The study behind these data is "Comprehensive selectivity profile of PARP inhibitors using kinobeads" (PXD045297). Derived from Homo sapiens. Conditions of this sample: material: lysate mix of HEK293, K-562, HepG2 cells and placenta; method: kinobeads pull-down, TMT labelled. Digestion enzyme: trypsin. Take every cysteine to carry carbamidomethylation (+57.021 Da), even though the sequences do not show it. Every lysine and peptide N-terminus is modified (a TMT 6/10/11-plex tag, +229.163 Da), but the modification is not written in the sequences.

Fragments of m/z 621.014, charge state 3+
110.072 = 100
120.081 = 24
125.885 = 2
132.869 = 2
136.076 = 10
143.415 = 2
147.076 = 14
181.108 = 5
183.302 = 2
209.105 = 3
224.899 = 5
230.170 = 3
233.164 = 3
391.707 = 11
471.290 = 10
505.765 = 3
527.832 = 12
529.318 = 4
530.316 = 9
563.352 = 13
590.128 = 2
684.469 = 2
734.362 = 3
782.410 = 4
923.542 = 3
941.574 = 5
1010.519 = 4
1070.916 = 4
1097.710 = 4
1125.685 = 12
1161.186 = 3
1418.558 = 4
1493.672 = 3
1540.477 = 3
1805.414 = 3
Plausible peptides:
1) RITAAQALAHAYFAQ	weak
Observed mass: 1860.020 Da
Assigned peaks:
110.072 = 100 [imm(H)]
120.081 = 24 [imm(F)]
125.885 = 2 [?]
132.869 = 2 [?]
136.076 = 10 [imm(Y)]
143.415 = 2 [?]
147.076 = 14 [y1]
181.108 = 5 [internal AH-28]
183.302 = 2 [?]
209.105 = 3 [internal AH]
224.899 = 5 [?]
230.170 = 3 [cleaved tag]
233.164 = 3 [?]
391.707 = 11 [?]
471.290 = 10 [b7^2+]
505.765 = 3 [?]
527.832 = 12 [b8^2+]
529.318 = 4 [?]
530.316 = 9 [?]
563.352 = 13 [b9^2+]
590.128 = 2 [?]
684.469 = 2 [?]
734.362 = 3 [?]
782.410 = 4 [?]
923.542 = 3 [?]
941.574 = 5 [b7]
1010.519 = 4 [?]
1070.916 = 4 [?]
1097.710 = 4 [?]
1125.685 = 12 [b9]
1161.186 = 3 [?]
1418.558 = 4 [?]
1493.672 = 3 [?]
1540.477 = 3 [?]
1805.414 = 3 [?]